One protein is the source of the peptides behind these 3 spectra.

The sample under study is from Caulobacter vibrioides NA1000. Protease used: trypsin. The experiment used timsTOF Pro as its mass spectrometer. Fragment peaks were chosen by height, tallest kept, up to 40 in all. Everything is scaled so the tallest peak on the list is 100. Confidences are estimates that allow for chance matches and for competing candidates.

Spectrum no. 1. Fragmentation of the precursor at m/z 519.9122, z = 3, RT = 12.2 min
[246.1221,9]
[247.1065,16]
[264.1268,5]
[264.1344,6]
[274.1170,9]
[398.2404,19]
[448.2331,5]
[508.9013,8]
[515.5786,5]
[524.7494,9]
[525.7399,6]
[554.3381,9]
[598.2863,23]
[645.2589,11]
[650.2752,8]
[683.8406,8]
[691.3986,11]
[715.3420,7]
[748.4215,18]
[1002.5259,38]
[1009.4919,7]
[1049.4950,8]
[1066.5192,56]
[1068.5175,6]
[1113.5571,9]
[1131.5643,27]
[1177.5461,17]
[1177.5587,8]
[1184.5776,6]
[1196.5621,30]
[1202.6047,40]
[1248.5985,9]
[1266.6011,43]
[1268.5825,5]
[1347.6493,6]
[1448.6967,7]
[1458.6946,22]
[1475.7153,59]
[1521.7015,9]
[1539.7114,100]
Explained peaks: 398.2404 = y4, 554.3381 = y5, 691.3986 = y6, 748.4215 = y7, 448.2331 = y8++, 1009.4919 = y9, 1066.5192 = y10, 598.2863 = y11++, 1266.6011 = y12, 715.3420 = y13++, 1002.5259 = y10-CH4SO, 1049.4950 = y10-NH3, 1131.5643 = y11-CH4SO, 1177.5587 = y11-H2O, 1202.6047 = y12-CH4SO, 1248.5985 = y12-H2O, 274.1170 = b2-H2O, 645.2589 = b6-H2O, 264.1344 = a2
Proposed peptide: QYAEGNM[Oxidation]GHRPGPK, very strong, 99%

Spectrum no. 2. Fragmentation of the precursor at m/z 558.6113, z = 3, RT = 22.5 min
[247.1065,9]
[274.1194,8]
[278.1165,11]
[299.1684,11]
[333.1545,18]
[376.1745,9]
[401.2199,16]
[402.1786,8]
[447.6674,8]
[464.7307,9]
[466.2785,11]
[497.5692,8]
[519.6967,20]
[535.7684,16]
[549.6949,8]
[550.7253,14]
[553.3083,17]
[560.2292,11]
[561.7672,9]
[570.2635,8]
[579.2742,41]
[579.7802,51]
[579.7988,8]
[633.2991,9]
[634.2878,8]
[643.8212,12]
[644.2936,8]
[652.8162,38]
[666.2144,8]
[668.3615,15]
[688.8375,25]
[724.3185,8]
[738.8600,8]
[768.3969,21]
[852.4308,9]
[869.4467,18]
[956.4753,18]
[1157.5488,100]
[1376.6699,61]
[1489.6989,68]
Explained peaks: 466.2785 = y3, 553.3083 = y4, 768.3969 = y6, 869.4467 = y7, 956.4753 = y8, 535.7684 = y9++, 1157.5488 = y10, 579.2742 = y10++, 652.8162 = y11++, 1489.6989 = y13, 299.1684 = b3, 852.4308 = y7-NH3, 644.2936 = y11-NH3++, 333.1545 = int. NAF, 579.7802 = y10++ M+1
Proposed peptide: AINAFSNSTTNSYKR, very strong, 99%

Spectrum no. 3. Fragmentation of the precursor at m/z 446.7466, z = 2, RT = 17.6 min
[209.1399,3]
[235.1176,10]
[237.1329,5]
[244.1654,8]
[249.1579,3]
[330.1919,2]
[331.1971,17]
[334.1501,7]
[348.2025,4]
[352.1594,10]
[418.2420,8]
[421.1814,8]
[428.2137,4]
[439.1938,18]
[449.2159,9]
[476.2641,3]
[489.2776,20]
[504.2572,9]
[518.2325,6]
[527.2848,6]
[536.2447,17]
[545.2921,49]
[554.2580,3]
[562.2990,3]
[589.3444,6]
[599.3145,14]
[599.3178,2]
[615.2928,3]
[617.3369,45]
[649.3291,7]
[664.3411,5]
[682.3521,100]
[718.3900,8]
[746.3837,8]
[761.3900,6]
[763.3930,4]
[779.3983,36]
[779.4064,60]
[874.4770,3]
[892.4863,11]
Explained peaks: 244.1654 = y2, 331.1971 = y3, 545.2921 = y5, 682.3521 = y6, 779.4064 = y7, 348.2025 = b3, 562.2990 = b5, 649.3291 = b6, 746.3837 = b7, 428.2137 = y4-H2O, 527.2848 = y5-H2O, 664.3411 = y6-H2O, 761.3900 = y7-H2O, 330.1919 = b3-H2O, 718.3900 = a7, 892.4863 = p, 209.1399 = int. HV-CO, 235.1176 = int. PH, 237.1329 = int. HV, 352.1594 = int. HVD, 439.1938 = int. HVDS, 449.2159 = int. PHVD, 536.2447 = int. PHVDS
Proposed peptide: IPHVDSPK, very strong, 99%

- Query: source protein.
  Glutamine synthetase (glnA, A0A0H3C9D7).

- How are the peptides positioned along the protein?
  QYAEGNMGHRPGPK (165-178), AINAFSNSTTNSYKR (308-322), IPHVDSPK (346-353).

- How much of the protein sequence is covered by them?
  37 of 469 residues covered (8%).